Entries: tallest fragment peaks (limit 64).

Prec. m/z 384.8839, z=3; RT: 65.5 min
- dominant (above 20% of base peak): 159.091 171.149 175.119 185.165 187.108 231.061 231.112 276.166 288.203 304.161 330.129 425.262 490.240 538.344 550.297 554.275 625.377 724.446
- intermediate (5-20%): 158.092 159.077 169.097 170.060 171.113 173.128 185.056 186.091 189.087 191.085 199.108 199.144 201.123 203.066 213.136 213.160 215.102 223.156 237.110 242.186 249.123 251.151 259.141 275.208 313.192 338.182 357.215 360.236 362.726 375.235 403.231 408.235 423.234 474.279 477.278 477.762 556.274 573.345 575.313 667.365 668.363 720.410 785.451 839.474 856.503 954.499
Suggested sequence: VVDDVSLHIR
Probability correct: 0.99
Modified residues: none; Precursor error: -0.0 ppm; Share of listed intensity explained: 40%; Protein: Iron ABC transporter, ATP-binding protein, putative (SPO2689, Q5LQ07); Location: 24-33; Precursor neutral mass: 1151.630 Da
Ion assignments:
625.377 y5
175.119 y1
171.149 a2
425.262 y3
538.344 y4
724.446 y6
330.129 internal VDD
288.203 y2
954.499 y8
839.474 y7
338.182 internal SLH
158.092 y1-NH3
313.192 y5++
213.136 y3++
199.144 b2
408.235 y3-NH3
362.726 y6++

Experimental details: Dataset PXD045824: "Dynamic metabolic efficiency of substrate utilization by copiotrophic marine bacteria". Organisms in this study: Alteromonas macleodii and Ruegeria pomeroyi DSS-3. The sample: strain: DSS-3; material: cells; medium: acetate. The peptides come from proteins digested with trypsin. The data come from Orbitrap Fusion.